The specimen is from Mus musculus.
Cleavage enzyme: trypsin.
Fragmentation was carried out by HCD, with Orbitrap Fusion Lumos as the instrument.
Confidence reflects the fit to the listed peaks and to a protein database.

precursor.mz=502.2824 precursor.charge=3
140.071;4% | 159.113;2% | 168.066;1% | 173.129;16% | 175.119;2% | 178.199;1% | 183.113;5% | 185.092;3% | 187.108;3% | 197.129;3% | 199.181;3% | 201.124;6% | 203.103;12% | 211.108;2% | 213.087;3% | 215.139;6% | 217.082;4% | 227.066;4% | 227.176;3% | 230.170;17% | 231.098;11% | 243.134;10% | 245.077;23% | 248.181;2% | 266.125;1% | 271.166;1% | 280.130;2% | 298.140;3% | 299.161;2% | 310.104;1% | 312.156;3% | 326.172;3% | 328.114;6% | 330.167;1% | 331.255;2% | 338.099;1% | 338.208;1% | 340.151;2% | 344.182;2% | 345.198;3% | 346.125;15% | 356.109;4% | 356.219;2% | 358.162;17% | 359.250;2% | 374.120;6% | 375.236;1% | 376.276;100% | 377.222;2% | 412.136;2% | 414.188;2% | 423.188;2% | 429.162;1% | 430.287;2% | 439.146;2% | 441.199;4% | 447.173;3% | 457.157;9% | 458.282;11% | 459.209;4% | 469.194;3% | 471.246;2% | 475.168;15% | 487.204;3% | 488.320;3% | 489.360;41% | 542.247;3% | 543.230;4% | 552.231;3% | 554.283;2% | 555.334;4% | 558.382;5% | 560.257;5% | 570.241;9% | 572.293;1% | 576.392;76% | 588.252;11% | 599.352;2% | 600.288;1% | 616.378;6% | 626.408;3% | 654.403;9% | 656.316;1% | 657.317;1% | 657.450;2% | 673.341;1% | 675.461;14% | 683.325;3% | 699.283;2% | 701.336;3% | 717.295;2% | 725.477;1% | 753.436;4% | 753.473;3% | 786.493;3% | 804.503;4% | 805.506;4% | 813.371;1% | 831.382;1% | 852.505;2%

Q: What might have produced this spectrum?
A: TEDELLEVSLK(+229.16)
Confidence in the match: high

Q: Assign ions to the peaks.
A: 159.11 -> int VS-CO, 173.13 -> int SL-CO, 183.11 -> int SL-H2O, 187.11 -> int VS, 199.18 -> int LL-CO, 201.12 -> int SL, 203.10 -> a2, 213.09 -> b2-H2O, 215.14 -> int EL-CO, 217.08 -> int ED-CO, 227.07 -> int ED-H2O, 227.18 -> int LL, 230.17 -> intact tag, 231.10 -> b2, 243.13 -> int EL, 245.08 -> int ED, 328.11 -> b3-H2O, 338.21 -> int ELL-H2O, 340.15 -> int DEL-H2O, 346.13 -> b3, 356.11 -> int EDE-H2O, 356.22 -> int ELL, 358.16 -> int DEL, 359.25 -> y1-NH3, 374.12 -> int EDE, 376.28 -> y1, 447.17 -> a4, 457.16 -> b4-H2O, 471.25 -> int DELL, 475.17 -> b4, 487.20 -> int EDEL, 489.36 -> y2, 558.38 -> y3-H2O, 560.26 -> a5, 570.24 -> b5-H2O, 576.39 -> y3, 588.25 -> b5, 657.45 -> y4-H2O, 673.34 -> a6, 675.46 -> y4, 683.33 -> b6-H2O, 701.34 -> b6, 786.49 -> y5-H2O, 804.50 -> y5

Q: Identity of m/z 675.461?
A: The annotation at m/z 675.461 is y4, which stands for the last 4 residues (VSLK), charge 1+.

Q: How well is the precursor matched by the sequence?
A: Calculation gives m/z 502.2818, hence an error of +1.2 ppm.

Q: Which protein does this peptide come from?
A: Liver carboxylesterase 1 (Ces1, Q8VCC2), residues 289 to 299.

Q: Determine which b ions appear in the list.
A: b2, b3, b4, b5 and b6.